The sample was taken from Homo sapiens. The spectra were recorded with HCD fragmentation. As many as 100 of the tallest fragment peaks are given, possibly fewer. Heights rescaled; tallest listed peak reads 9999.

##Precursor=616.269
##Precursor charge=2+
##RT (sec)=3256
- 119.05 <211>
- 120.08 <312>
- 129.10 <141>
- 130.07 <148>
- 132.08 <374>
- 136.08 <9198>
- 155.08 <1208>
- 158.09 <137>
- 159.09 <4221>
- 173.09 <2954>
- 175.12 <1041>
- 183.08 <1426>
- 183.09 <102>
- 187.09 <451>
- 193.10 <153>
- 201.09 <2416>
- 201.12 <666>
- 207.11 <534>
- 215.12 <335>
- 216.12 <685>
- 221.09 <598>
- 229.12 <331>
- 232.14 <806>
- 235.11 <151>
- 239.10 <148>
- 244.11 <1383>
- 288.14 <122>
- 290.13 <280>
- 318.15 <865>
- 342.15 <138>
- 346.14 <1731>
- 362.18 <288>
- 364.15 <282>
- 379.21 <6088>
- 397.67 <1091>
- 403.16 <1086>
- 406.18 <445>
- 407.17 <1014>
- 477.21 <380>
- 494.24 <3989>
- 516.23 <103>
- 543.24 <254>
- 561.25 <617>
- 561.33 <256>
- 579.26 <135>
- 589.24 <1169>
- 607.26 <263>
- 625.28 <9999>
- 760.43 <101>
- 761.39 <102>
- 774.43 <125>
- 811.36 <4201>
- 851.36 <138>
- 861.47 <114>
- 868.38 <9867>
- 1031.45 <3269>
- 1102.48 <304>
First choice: EAYGWMDFGR 0.99
Mods: none
Monoisotopic mass: 1230.5128 Da
Share of listed intensity explained: 92%
Backbone bonds with an ion: 9 of 9
Neutral mass: 1230.523 Da
Ions assigned: 175.12: y1, 232.14: y2, 379.21: y3, 494.24: y4, 625.28: y5, 811.36: y6, 406.18: y6^2, 868.38: y7, 1031.45: y8, 516.23: y8^2, 1102.48: y9, 201.09: b2, 364.15: b3, 607.26: b5, 158.09: y1-NH3, 215.12: y2-NH3, 362.18: y3-NH3, 477.21: y4-NH3, 397.67: y6-NH3^2, 851.36: y7-NH3, 543.24: y9-NH3^2, 183.08: b2-H2O, 346.14: b3-H2O, 403.16: b4-H2O, 589.24: b5-H2O, 173.09: a2, 579.26: a5, 193.10: internal YG-CO, 207.11: internal AY-CO, 216.12: internal GW-CO, 221.09: internal YG, 235.11: internal AY, 244.11: internal GW, 407.17: internal YGW, 120.08: immonium F, 136.08: immonium Y, 159.09: immonium W